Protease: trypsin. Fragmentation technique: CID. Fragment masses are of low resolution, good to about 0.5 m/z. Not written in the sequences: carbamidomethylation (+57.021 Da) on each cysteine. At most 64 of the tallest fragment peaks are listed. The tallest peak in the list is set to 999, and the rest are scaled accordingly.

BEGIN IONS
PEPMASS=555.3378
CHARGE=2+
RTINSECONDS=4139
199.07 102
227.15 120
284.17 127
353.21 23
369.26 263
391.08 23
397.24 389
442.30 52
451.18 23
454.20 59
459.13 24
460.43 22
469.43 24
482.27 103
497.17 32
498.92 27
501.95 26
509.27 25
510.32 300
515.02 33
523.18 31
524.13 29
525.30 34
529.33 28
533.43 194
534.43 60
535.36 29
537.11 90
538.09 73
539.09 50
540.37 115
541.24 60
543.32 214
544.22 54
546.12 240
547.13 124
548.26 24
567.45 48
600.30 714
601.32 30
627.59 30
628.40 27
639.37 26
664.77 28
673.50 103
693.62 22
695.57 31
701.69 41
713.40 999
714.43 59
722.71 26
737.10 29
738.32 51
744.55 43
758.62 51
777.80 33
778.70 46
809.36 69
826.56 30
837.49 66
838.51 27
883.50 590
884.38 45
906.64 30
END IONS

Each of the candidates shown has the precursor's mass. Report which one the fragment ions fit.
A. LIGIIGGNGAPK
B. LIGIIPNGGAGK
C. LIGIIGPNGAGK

LIGIIGPNGAGK, labeled C.

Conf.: secure, 99%
Matched peaks:
ion	m/z
y8	713.40
y7	600.30
y10	883.50
b4	397.24
b5	510.32
a4	369.26
parent-H2O(2+)	546.12
y6	543.32
b3	284.17
b2	227.15
a5	482.27
a2	199.07
y8 M+1	714.43
y6 M+1	544.22
b6	567.45
y10 M+1	884.38
y6-H2O	525.30
y7 M+1	601.32
b10	906.64